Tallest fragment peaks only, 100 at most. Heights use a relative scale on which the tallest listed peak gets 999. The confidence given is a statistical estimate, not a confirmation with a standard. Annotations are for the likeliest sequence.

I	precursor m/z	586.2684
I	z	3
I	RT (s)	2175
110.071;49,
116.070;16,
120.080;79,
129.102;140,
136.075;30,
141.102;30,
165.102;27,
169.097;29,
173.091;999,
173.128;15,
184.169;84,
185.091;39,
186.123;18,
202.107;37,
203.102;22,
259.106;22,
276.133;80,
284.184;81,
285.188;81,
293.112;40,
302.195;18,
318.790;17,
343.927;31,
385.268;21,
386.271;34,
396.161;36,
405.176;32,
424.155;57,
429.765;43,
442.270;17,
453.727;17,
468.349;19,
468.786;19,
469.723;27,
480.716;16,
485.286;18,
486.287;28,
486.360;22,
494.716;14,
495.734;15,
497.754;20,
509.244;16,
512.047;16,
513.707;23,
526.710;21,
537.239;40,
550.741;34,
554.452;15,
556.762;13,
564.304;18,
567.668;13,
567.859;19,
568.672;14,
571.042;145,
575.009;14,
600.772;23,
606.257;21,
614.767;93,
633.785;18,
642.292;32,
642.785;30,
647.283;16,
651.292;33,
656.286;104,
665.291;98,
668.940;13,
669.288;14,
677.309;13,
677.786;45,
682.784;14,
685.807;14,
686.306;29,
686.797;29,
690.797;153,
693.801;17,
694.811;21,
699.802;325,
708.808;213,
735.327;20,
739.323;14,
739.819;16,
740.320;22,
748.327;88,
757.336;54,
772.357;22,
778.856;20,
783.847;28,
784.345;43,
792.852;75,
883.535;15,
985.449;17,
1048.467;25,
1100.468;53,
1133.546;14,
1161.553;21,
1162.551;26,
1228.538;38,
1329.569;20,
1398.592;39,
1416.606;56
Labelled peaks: 173.091 is y2 +PG, 424.155 is b4, 537.239 is b5 +L, 985.449 is b8 +YRE, 1100.468 is b9 +D, 550.741 is b9^2, 1228.538 is b10 +Q, 614.767 is b10^2, 1329.569 is b11 +T, 665.291 is b11^2, 1416.606 is b12 +S, 708.808 is b12^2, 757.336 is b13^2 +P, 792.852 is b14^2 +A, 606.257 is b10-NH3^2, 656.286 is b11-H2O^2, 1398.592 is b12-H2O, 699.802 is b12-H2O^2, 748.327 is b13-H2O^2, 783.847 is b14-H2O^2, 784.345 is b14-NH3^2, 259.106 is a3, 396.161 is a4, 509.244 is a5, 141.102 is PA-CO internal, 169.097 is PA internal, 185.091 is SP internal, 110.071 is imm. H, 136.075 is imm. Y
Top candidate: DNGHLYREDQTSPAPG
Reliability: near certain, 99%
Modifications: none
Chemical formula: C73H109N23O28
Precursor mass error: +1.2 ppm
Explained intensity: 56%
Backbone bonds with an ion: 9 of 15
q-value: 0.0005
From protein: Phosphoinositide-3-kinase-interacting protein 1 (PIK3IP1, Q96FE7)
Protein's organism: Homo sapiens
Precursor neutral mass: 1755.783 Da

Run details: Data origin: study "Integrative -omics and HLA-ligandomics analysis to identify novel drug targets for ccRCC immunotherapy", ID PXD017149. The sample analysed here came from Homo sapiens. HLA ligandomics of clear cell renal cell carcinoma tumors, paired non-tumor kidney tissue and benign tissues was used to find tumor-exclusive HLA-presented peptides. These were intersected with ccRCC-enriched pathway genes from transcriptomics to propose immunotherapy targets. Sample conditions: material: tumor tissue; clinical group: clear cell renal cell carcinoma; extract: HLA class II peptides (Tü39 and L243 immunoprecipitation). No protease digestion was performed before the peptides were measured. The peptide ions were fragmented by HCD; the mass spectrometer was LTQ Orbitrap.